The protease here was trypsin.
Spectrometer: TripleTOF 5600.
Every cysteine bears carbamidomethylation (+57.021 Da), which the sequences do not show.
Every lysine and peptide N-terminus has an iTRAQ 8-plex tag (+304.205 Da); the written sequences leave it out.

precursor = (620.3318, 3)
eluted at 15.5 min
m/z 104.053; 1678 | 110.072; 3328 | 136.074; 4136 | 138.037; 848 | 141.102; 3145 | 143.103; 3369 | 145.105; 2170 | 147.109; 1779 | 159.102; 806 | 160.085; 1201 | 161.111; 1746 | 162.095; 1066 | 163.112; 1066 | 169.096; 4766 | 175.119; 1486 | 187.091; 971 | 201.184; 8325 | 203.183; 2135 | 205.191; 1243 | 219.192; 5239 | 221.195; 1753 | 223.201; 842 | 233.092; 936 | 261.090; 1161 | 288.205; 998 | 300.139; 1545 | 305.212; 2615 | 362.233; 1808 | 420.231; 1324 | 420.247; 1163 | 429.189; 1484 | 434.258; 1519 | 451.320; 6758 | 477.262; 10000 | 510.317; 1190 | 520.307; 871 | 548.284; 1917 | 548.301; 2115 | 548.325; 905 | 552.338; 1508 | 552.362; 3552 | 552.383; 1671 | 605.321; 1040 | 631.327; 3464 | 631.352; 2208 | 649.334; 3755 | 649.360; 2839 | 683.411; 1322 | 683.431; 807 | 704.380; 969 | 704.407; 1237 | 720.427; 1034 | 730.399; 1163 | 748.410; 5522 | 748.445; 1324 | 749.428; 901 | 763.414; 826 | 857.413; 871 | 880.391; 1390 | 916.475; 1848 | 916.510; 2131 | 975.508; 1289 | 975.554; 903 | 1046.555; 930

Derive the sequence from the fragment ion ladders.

For precursor m/z 620.3318 and charge 3+: neutral mass 1857.974 Da.

Take water plus a proton (19.018) as the start and read the y series from the C-terminus:
y1 451.320: +432.302 = K(+304.21)
y2 552.362: +101.042 = T
y3 683.411: +131.049 = M
Remaining mass between the last y ion and MH+: 1175.57 = a stretch that the mass alone does not identify

b ions, from the N-terminus, starting at a proton (1.007):
b1 362.233: +361.226 = G with the terminal +304.21
b2 477.262: +115.029 = possibly D
b3 548.301: +71.039 = A
b4 649.334: +101.033 = T
b5 748.410: +99.076 = V
b7 916.510: +168.100 = a gap that could be A + P

Given the precursor mass, the b ion at 916.510 and the y ion at 683.411 break bonds that are 260.07 apart: a gap that could be E + M

Sequence with mass gaps: G{115.029}ATV{168.100}{260.07}MTK.

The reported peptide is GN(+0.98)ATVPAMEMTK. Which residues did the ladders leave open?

N(+0.98) accounts for the 115.029 gap (calc. 115.027).
PA accounts for the 168.100 gap (calc. 168.090).
ME accounts for the 260.07 gap (calc. 260.083).
Calculated mass 1857.979 Da; observed 1857.974 Da.

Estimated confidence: 99%
Annotated peaks: 451.32 = y1; 552.36 = y2; 683.41 = y3; 362.23 = b1; 477.26 = b2; 548.30 = b3; 649.33 = b4; 748.41 = b5; 916.51 = b7; 631.33 = b4-H2O; 730.40 = b5-H2O; 520.31 = a3; 300.14 = int(PAM); 104.05 = imm M; 305.21 = tag ion